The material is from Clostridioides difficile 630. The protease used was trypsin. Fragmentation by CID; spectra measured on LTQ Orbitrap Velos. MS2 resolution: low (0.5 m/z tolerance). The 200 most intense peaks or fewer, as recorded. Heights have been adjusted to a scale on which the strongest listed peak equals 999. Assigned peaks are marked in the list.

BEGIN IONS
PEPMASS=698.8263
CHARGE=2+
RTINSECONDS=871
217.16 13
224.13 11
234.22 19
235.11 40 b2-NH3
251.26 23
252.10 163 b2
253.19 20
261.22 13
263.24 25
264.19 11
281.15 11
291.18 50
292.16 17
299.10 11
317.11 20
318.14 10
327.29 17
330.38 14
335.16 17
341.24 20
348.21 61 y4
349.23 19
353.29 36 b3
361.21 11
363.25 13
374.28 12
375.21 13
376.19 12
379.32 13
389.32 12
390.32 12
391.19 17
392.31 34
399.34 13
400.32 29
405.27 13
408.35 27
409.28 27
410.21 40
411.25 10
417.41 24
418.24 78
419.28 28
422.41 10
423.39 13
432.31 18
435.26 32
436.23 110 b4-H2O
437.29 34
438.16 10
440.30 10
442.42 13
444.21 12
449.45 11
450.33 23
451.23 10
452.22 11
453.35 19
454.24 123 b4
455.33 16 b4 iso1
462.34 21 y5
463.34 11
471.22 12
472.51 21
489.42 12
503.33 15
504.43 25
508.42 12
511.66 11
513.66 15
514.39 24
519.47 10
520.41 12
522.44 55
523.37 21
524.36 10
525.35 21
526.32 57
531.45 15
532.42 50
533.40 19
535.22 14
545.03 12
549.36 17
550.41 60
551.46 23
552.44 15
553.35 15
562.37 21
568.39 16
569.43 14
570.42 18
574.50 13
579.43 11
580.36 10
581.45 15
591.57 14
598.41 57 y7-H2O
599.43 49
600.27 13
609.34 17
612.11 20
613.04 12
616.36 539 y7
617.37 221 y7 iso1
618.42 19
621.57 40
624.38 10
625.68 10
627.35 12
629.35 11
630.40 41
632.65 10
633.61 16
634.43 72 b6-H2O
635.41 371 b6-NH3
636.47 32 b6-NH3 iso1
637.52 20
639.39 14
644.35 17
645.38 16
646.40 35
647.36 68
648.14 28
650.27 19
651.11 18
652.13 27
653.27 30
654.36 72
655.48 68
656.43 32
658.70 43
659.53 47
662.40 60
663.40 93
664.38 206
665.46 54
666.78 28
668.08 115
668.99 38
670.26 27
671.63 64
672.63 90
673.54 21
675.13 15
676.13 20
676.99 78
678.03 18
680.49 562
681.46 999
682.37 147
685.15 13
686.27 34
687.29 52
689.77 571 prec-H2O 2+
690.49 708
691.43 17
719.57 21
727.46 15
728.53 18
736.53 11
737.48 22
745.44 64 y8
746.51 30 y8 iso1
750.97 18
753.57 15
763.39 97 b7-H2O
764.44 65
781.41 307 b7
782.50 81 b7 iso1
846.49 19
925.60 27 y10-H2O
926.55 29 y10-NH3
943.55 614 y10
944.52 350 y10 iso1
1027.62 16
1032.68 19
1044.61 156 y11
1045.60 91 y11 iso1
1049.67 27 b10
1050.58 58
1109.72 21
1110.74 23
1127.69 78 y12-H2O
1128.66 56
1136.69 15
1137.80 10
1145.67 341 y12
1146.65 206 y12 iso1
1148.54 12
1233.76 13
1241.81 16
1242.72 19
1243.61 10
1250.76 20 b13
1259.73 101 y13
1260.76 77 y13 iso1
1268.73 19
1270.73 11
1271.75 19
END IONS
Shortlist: {"HNTTPTEPGNSGGK": "99%"}
Elemental formula: C56H89N19O23 | Mass error: +0.1 ppm | Matched intensity: 44% | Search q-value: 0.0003 | Stretches of unproven order: P5-T6, P8-G9, S11-G13